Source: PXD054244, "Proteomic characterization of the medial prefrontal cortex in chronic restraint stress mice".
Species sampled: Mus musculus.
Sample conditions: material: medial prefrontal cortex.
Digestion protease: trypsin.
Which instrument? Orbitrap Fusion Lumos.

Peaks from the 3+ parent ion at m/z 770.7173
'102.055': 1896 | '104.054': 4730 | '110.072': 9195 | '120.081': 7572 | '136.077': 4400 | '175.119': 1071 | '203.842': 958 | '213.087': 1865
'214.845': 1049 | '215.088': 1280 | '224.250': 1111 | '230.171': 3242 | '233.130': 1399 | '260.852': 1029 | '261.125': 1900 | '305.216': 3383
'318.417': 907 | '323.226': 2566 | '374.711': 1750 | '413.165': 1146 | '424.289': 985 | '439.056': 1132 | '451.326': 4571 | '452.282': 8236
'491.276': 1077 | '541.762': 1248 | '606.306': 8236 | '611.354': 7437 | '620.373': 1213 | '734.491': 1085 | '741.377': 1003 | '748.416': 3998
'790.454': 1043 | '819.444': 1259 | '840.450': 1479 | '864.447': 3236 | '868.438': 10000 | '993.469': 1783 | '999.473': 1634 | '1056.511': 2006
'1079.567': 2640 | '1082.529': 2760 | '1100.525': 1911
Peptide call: (tmtpro)-GEDYVMTMPYAHC(cam)K(tmtpro), 99%
Mods: a TMTpro tag on the N-terminus, carbamidomethylation on C13 and a TMTpro tag on K14; Chemical formula: C89[13C]14H158N20[15N]4O29S3; Theoretical neutral mass: 2309.1140 Da; Share of listed intensity explained: 61%; Cleavages seen: 10 of 13; Source protein: Oxysterol-binding protein-related protein 8 (Osbpl8, B9EJ86); Protein positions: 563-576; Neutral mass: 2309.130 Da; Order not shown by the fragments: G1-E2, Y4-V5, P9-Y10
Explained peaks:
102.055  E immonium
104.054  M immonium
110.072  H immonium
136.077  Y immonium
233.130  int(PY-CO)
261.125  int(PY)
305.216  whole tag
374.711  y3 2+
451.326  y1
491.276  b2
606.306  b3
611.354  y2
748.416  y3
819.444  y4
868.438  b5
999.473  b6
1079.567  y6
1082.529  b7-H2O
1100.525  b7